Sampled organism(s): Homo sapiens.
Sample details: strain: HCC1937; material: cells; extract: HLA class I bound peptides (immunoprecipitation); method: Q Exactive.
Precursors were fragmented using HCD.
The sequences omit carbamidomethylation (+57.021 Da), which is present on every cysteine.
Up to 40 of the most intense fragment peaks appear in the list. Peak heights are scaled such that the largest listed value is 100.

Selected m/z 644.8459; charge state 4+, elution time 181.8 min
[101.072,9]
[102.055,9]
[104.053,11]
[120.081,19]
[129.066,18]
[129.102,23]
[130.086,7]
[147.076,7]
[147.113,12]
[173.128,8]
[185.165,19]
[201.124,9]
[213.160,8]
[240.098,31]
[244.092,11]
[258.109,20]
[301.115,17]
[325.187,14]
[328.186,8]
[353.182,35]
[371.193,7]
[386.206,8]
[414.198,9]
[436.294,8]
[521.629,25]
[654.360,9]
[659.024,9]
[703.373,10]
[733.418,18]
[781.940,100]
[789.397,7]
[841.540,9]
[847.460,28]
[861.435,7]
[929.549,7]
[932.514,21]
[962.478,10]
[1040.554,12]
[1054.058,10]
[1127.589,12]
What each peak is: y1+ +K at 147.113; y5+ at 654.360; y9+ at 1040.554; y10+ +S at 1127.589; y13++ +PLK at 733.418; y14++ +P at 781.940; y14+++ at 521.629; y15++ +M at 847.460; y17++ +GI at 932.514; y19++ +DQ at 1054.058; b2+ +EQ at 258.109; b3+ +L at 371.193; y1-H2O+ at 129.102; y1-NH3+ at 130.086; b2-H2O+ at 240.098; b3-H2O+ at 353.182; a1+ at 102.055; internal-LV-CO at 185.165; internal-LV at 213.160; internal-DQ at 244.092; internal-DQG at 301.115; internal-LVD at 328.186; internal-DQGI at 414.198; internal-PPLK at 436.294; immonium Q at 101.072; immonium M at 104.053; immonium F at 120.081
Possible identities: {"EQLVDQGIMPPLKSPAAFHEQIK": "confident"}
Modified residues: none
Formula: C116H186N30O34S
Precursor mass error: +3.0 ppm
Share of listed intensity explained: 80%
Bonds covered: 11 of 22
Measured neutral mass: 2575.354 Da
Order not fixed by the main ion series: E1-Q2, D5-Q6, G7-I8, P11-K13, P15-F18, H19-I22